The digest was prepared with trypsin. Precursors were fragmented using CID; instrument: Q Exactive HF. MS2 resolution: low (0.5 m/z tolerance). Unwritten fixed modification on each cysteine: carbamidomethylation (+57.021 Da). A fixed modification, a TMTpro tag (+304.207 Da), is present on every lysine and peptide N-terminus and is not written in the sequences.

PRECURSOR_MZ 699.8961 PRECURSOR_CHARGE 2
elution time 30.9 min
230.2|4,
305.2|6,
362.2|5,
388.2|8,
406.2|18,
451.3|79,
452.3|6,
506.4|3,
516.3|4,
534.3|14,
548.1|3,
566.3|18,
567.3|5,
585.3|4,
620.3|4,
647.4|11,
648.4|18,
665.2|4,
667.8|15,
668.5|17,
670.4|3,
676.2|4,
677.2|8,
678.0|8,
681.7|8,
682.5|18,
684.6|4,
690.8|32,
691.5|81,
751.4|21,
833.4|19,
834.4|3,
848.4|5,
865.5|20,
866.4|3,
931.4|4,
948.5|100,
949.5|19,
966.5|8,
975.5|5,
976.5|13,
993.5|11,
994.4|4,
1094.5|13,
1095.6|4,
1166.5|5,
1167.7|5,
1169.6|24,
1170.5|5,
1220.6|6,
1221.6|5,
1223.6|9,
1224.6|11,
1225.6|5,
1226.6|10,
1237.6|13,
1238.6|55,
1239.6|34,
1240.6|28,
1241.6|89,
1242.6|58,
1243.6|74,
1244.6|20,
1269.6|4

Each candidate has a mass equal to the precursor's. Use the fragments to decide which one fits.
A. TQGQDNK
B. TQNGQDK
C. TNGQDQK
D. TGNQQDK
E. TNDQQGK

B = TQNGQDK.

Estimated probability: 98%
Peak annotations: b6 948.5; y1 451.3; p-H2O++ 690.8; y4 751.4; y5 865.5; b5 833.4; b6 isotope 949.5; y2 566.3; b1 406.2; b3 648.4; b2 534.3; y6-NH3 976.5; y6 993.5; y1 isotope 452.3; y2 isotope 567.3; y5-NH3 848.4; y6-H2O 975.5; a3 620.3; b2-H2O 516.3; y6 isotope 994.4; b6-NH3 931.4; b5 isotope 834.4; a2 506.4; y5 isotope 866.4